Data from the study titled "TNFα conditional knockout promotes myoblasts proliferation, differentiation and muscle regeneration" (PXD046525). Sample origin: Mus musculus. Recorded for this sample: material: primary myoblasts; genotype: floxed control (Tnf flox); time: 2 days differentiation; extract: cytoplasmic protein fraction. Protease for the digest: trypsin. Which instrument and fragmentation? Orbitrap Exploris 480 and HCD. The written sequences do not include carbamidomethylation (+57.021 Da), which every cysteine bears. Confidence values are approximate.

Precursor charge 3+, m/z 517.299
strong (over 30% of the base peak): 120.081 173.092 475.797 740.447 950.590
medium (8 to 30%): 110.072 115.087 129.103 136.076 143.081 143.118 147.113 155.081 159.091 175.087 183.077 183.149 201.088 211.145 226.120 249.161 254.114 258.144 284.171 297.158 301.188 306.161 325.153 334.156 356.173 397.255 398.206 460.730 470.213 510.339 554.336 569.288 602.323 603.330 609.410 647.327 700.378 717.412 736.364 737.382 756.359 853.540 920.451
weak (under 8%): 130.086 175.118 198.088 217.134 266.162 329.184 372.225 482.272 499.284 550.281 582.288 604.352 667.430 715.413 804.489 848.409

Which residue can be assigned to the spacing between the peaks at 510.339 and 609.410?
They sit 99.071 apart, and that matches valine (V) (residue mass 99.068).

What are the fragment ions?
mz,ion
147.113,y1
284.171,y2
397.255,y3
510.339,y4
609.410,y5
740.447,y6
853.540,y7
950.590,y8
475.797,y8^2
201.088,b2
129.103,y1-H2O
130.086,y1-NH3
266.162,y2-H2O
183.077,b2-H2O
254.114,b3-H2O
325.153,b4-H2O
582.288,b7-H2O
173.092,a2
115.087,int AA-CO
143.081,int AA
183.149,int LP-CO
211.145,int LP
258.144,int SGL
329.184,int ASGL
554.336,int PLMVI
110.072,imm. H

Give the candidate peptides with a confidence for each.
* EAAASGLPLMVIIHK, confident, 99%

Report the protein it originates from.
Thioredoxin domain-containing protein 12 (Txndc12, Q9CQU0), residues 47 to 61.

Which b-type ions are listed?
b2.

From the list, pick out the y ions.
y1, y2, y3, y4, y5, y6, y7 and y8.

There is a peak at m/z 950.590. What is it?
The signal at m/z 950.590 is annotated y8: the last 8 residues (PLMVIIHK), charge 1+.